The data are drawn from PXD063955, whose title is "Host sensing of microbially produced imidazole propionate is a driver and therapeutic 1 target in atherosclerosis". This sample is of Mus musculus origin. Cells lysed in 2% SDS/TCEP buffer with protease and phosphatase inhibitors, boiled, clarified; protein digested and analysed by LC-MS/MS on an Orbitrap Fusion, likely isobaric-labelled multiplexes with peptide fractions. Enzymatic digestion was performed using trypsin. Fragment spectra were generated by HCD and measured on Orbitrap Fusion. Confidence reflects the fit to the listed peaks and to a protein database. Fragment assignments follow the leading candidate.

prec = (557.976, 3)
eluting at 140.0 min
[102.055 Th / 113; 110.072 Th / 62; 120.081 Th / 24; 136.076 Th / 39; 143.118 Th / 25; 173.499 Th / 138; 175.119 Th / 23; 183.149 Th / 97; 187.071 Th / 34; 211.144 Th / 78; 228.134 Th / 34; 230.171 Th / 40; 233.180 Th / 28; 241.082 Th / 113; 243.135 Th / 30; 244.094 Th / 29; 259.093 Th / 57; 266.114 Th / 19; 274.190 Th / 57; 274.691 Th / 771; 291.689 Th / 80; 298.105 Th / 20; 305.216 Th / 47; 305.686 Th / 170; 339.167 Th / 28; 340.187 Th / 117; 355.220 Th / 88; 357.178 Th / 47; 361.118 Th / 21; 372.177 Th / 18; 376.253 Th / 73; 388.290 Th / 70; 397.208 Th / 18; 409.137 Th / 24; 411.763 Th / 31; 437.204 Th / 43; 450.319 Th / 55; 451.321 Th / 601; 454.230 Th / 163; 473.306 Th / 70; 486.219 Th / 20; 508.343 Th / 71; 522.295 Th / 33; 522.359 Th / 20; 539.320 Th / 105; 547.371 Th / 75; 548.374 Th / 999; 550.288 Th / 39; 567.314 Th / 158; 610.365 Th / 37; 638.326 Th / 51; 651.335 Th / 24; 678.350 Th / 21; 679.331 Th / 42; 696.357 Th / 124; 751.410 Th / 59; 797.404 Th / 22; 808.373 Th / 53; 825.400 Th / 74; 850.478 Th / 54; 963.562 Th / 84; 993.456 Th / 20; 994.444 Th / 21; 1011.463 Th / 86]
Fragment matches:
m/z 451.321: y1 +K[TMTpro]
m/z 548.374: y2 +P
m/z 274.691: y2^2
m/z 211.144: b2 +PL
m/z 340.187: b3 +E
m/z 454.230: b4 +N
m/z 567.314: b5 +L
m/z 696.357: b6 +E
m/z 825.400: b7 +E
m/z 1011.463: b9 +EG
m/z 437.204: b4-NH3
m/z 550.288: b5-NH3
m/z 678.350: b6-H2O
m/z 679.331: b6-NH3
m/z 808.373: b7-NH3
m/z 993.456: b9-H2O
m/z 994.444: b9-NH3
m/z 183.149: a2
m/z 539.320: a5
m/z 797.404: a7
m/z 187.071: internal EG
m/z 228.134: internal NL
m/z 241.082: internal EE-H2O
m/z 243.135: internal LE
m/z 244.094: internal EN
m/z 259.093: internal EE
m/z 339.167: internal LEN-H2O
m/z 357.178: internal LEN
m/z 372.177: internal LEE
m/z 397.208: internal EGLP
m/z 486.219: internal ENLE
m/z 102.055: E immonium
m/z 305.216: cleaved tag
Sequence: PLENLEEEGLPK[TMTpro] (secure)
Mods: a TMTpro tag on K12 | Formula: C68[13C]7H123N15[15N]2O25 | Intensity explained: 72% | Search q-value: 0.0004 | From protein: 26S proteasome non-ATPase regulatory subunit 6 (Psmd6, Q99JI4)